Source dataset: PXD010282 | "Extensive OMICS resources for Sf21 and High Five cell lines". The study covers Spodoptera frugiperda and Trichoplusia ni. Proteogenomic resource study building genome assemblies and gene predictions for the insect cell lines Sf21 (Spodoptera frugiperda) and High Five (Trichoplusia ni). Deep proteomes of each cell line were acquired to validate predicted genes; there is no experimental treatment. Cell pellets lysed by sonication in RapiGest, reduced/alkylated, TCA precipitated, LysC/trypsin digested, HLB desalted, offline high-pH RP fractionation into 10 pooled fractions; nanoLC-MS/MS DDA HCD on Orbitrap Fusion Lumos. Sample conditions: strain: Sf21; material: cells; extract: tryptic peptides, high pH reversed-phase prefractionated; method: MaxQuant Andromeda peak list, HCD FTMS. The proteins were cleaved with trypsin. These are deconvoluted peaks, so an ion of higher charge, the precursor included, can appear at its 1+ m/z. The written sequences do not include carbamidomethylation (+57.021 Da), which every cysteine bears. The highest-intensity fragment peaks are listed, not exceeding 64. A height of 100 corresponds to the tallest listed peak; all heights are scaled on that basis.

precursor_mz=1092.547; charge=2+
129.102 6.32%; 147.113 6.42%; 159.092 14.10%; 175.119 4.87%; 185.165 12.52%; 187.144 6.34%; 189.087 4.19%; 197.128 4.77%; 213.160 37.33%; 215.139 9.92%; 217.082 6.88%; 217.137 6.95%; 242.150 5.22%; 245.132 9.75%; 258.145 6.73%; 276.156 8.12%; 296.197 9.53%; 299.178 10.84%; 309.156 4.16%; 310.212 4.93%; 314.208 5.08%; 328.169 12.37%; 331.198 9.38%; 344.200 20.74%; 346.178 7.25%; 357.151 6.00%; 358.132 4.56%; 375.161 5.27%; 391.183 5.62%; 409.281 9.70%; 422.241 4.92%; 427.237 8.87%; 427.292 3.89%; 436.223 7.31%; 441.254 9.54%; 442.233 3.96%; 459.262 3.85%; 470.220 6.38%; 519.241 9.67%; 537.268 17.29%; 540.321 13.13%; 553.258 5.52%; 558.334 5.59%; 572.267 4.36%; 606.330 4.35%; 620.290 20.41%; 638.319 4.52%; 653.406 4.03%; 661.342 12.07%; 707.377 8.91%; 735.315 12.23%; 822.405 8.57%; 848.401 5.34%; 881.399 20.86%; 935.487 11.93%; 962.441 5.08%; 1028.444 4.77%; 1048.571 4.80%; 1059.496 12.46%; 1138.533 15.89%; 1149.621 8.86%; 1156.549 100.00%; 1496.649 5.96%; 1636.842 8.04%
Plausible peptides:
1) VLMLTLQNDPPNLDTGADEK [99%]
Mods: none
Chemical formula: C93H154N24O34S
Matched intensity: 65%
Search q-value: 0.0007
Observed mass: 2183.079 Da
What each peak is:
y1-H2O: 129.102
y1: 147.113
a2: 185.165
int LT-CO: 187.144
int DT-CO: 189.087
int LT-H2O: 197.128
b2: 213.160
int LT: 215.139
int DT: 217.082
int LM-CO: 217.137
int LQ: 242.150
int LM: 245.132
y2-H2O: 258.145
y2: 276.156
int PPN: 309.156
int MLT-H2O: 328.169
b3: 344.200
int MLT: 346.178
y3: 391.183
int PPNL: 422.241
int LMLT: 459.262
y5: 519.241
int PPNLD: 537.268
b5-H2O: 540.321
b5: 558.334
y6: 620.290
int PPNLDT: 638.319
b6-H2O: 653.406
y7: 735.315
y8: 848.401
y9: 962.441
y10: 1059.496
y11-H2O: 1138.533
y11: 1156.549
y14-NH3: 1496.649